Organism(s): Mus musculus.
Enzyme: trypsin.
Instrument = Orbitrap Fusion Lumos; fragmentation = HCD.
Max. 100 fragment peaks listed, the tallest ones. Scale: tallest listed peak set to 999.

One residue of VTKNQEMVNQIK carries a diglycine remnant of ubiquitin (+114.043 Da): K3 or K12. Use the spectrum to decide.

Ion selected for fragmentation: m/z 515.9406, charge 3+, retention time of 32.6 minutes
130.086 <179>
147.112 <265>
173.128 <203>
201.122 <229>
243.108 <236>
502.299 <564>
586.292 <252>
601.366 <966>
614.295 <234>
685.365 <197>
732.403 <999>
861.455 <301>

The answer is K3, corresponding to VTK(gg)NQEMVNQIK. Placement on K3 fits y5 at 601.366, y6 at 732.403 and y7 at 861.455; placement on K12 does not.

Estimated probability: 99%
Labelled peaks: 130.086 is y1-NH3, 147.112 is y1, 173.128 is a2, 201.122 is b2, 243.108 is NQ internal, 502.299 is y4, 586.292 is TK(gg)NQ internal, 601.366 is y5, 685.365 is b5, 732.403 is y6, 861.455 is y7